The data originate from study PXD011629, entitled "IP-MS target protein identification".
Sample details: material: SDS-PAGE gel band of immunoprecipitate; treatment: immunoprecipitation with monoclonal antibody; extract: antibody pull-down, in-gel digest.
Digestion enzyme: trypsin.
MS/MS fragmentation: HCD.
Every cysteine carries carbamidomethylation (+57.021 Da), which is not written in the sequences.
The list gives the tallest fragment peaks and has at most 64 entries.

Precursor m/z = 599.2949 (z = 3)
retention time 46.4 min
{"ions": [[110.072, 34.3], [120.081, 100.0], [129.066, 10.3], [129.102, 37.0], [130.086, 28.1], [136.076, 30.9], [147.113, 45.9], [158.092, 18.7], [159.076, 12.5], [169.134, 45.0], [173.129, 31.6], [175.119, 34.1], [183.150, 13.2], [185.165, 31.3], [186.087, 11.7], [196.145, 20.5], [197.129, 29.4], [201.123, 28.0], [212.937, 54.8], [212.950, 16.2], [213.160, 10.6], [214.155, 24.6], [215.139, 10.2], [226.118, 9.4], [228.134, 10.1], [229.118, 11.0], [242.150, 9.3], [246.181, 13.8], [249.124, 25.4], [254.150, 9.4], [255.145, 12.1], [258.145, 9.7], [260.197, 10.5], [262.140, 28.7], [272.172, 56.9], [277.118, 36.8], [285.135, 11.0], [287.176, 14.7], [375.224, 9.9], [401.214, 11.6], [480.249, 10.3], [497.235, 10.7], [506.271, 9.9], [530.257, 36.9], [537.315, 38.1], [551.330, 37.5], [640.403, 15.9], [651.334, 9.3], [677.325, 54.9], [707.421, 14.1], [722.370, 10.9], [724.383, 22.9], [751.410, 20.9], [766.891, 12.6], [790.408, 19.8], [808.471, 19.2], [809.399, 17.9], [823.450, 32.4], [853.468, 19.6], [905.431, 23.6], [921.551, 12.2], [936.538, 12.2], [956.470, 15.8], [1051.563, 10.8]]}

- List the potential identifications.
  1. LSASSSISSADLFEEPR, probability 0.99

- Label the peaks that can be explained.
  - Imm-F, 120.08
- y1-NH3, 158.09
- a2, 173.13
- y1, 175.12
- b2, 201.12
- b3-H2O, 254.15
- y2-NH3, 255.15
- y2, 272.17
- y3, 401.21
- y4, 530.26
- y5, 677.33
- y6, 790.41
- y7, 905.43

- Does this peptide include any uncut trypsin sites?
  Count: 0.

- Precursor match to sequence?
  Using the theoretical m/z of 599.2951, one obtains an error of -0.4 ppm.